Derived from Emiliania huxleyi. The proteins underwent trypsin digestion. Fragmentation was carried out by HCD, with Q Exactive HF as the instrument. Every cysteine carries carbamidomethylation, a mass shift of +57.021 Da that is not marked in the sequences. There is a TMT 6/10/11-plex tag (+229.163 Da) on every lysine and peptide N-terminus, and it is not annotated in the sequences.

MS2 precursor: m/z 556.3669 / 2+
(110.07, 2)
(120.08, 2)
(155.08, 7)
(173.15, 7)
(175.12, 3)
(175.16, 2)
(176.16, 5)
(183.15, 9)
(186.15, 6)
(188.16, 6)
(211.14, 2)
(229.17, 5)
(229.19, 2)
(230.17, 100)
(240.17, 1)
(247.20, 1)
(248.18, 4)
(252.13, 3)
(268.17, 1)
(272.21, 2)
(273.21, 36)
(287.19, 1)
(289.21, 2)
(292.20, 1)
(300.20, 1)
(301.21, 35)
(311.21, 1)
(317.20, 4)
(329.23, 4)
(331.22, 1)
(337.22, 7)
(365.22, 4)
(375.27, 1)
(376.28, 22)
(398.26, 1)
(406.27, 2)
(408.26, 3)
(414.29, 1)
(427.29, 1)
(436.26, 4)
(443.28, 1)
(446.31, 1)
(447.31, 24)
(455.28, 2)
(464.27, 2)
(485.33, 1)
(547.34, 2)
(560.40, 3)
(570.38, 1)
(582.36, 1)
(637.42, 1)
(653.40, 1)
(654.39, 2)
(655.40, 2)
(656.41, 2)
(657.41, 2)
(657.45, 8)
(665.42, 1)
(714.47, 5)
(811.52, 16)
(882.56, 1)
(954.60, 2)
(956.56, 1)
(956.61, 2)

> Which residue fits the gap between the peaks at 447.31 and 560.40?
It works out to 113.09, which fits leucine or isoleucine (L/I) (residue mass 113.08).

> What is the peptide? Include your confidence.
APGPIAK
Estimated confidence: confident, 99%

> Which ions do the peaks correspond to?
internal-PG	155.08
internal-PI-28	183.15
internal-PI	211.14
intact tag	230.17
internal-PGP	252.13
internal-GPI	268.17
a1	273.21
b1	301.21
y4^2	329.23
internal-PGPI	365.22
y1	376.28
b2	398.26
y6^2	406.27
a3	427.29
internal-PGPIA	436.26
y2	447.31
b3	455.28
y3	560.40
a5	637.42
y4	657.45
b5	665.42
y5	714.47
y6	811.52

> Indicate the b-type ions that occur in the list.
b1, b2, b3 and b5.

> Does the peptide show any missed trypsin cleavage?
It has none.